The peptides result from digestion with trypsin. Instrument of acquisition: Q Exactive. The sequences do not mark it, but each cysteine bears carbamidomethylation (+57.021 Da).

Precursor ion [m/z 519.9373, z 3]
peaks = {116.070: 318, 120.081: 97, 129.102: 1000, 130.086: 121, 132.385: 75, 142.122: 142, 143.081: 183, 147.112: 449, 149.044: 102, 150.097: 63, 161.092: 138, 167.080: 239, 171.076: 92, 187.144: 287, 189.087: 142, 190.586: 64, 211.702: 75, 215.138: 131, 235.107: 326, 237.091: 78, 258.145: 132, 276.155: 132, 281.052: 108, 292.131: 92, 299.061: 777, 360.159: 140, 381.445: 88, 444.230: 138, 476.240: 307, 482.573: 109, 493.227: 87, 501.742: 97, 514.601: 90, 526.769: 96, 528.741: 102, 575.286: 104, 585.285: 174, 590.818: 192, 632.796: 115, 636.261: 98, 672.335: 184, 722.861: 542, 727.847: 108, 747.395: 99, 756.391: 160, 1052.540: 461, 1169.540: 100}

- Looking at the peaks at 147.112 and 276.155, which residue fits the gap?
  A residue mass of 129.043, that of glutamate (E), matches the observed gap of 129.043.

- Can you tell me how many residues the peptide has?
  A total of 14 residues.

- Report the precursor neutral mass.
  Taking the proton mass 1.00728 off the m/z and then multiplying by 3 gives 1556.790 Da.

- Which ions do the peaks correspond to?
  y(1) +K = 147.112, y(2) +E = 276.155, y(7) = 747.395, y(10) +PAH = 1052.540, y(10)(2+) = 526.769, y(11)(2+) +K = 590.818, y(12)(2+) +M[+31.9898] = 672.335, y(13)(2+) +T = 722.861, b(2) +LT = 215.138, b(11) = 1169.540, b(11)(2+) = 585.285, y(1)-H2O = 129.102, y(1)-NH3 = 130.086, y(2)-H2O = 258.145, b(3)-H2O = 360.159, a(2) = 187.144

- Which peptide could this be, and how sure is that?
  LTM[+31.9898]KPAHTEGAIEK
Match probability: 90%

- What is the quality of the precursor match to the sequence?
  Referenced to the computed m/z of 519.9362, the error is +2.1 ppm.

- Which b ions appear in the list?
  b2 and b11.

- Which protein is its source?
  Vitellogenin-A2 (P18709), residues 1029 to 1042 (shared; other genes: 2).